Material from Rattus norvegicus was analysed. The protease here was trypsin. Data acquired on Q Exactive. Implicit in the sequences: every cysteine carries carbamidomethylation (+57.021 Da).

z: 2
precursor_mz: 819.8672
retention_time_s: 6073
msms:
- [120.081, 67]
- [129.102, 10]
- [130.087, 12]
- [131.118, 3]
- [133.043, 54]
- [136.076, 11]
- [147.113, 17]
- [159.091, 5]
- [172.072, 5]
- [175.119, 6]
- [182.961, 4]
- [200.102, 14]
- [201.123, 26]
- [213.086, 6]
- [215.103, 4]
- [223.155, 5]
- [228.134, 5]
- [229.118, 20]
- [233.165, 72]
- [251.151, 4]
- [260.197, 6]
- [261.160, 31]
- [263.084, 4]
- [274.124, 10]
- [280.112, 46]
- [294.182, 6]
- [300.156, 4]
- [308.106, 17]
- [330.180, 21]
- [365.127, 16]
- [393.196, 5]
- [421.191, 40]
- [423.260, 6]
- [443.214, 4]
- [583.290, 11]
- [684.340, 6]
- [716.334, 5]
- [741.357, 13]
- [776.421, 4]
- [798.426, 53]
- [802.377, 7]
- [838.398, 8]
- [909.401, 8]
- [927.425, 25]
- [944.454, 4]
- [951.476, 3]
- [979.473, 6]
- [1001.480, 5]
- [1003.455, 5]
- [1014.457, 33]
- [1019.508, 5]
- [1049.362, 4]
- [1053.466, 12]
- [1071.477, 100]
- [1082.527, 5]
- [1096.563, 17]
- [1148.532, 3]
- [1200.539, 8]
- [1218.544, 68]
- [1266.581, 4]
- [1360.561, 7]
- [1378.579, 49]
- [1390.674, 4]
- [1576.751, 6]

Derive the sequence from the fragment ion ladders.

The precursor sits at m/z 819.8672 with charge 2+, so the neutral mass is 1637.720 Da.

y series, C-terminal end first, starting from the mass of water plus a proton (19.018):
y1 147.113: +128.095 = K
y2 260.197: +113.084 = L/I
y3 423.260: +163.063 = Y
y4 583.290: +160.030 = C(+57.02)
y5 684.340: +101.050 = T
y6 741.357: +57.017 = G
y ion 927.425: +186.068 = a mass that would fit W, or A + D, or E + G
y ion 1014.457: +87.032 = S
y ion 1071.477: +57.020 = G
y ion 1218.544: +147.067 = F
y ion 1378.579: +160.035 = C(+57.02)
Spacing between the final y ion and MH+: 260.15 = a mass that would fit F + L/I

Reading from the N-terminal end, the b series starts at a proton (1.007):
b2 261.160: +260.153 = a mass that would fit F + L/I
b3 421.191: +160.031 = C(+57.02)

The steps fix <gap 260.153>CFGS<gap 186.068>GTCYLK, where a mass stands for residues that they leave open. L is written for L/I.

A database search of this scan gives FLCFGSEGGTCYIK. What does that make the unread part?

The gap of 260.153 is FL, calculated 260.152.
The gap of 186.068 is EG, calculated 186.064.
Whole peptide: calculated 1637.722 Da, measured 1637.720.

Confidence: confident, 99%
Ion assignments:
* 120.081 = imm(F)
* 129.102 = y1-H2O+
* 130.087 = y1-NH3+
* 133.043 = imm(C(cam))
* 136.076 = imm(Y)
* 147.113 = y1+
* 233.165 = a2+
* 260.197 = y2+
* 261.160 = b2+
* 274.124 = int. LC
* 280.112 = int. CF-CO
* 308.106 = int. CF
* 365.127 = int. CFG
* 393.196 = a3+
* 421.191 = b3+
* 423.260 = y3+
* 583.290 = y4+
* 684.340 = y5+
* 741.357 = y6+
* 927.425 = y8+
* 1014.457 = y9+
* 1053.466 = y10-H2O+
* 1071.477 = y10+
* 1200.539 = y11-H2O+
* 1218.544 = y11+
* 1360.561 = y12-H2O+
* 1378.579 = y12+